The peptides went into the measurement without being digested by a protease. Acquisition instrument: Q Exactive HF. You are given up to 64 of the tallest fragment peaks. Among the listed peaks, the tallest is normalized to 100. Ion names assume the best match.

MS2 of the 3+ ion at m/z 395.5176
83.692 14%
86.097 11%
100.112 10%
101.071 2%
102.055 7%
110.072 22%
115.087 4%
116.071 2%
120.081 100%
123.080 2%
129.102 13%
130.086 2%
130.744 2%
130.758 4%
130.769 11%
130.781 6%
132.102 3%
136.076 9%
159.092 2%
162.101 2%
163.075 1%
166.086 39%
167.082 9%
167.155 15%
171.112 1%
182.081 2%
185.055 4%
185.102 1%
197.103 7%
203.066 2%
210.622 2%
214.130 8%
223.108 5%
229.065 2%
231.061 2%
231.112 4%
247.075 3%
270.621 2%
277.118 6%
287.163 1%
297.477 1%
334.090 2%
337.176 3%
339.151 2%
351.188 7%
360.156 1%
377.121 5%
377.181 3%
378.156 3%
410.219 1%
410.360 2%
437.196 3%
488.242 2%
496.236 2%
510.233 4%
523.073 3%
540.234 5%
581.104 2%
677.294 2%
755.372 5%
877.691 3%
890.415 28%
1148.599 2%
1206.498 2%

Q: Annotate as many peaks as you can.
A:
166.086 → y1
214.130 → b2
351.188 → b3
488.242 → b4
890.415 → b7
510.233 → b8²⁺
277.118 → y2-H2O
197.103 → b2-NH3
437.196 → b7-NH3²⁺
247.075 → int. MD
540.234 → int. HRMD
102.055 → imm E
110.072 → imm H
120.081 → imm F

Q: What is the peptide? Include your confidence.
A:
  GRHHRMDEF, confident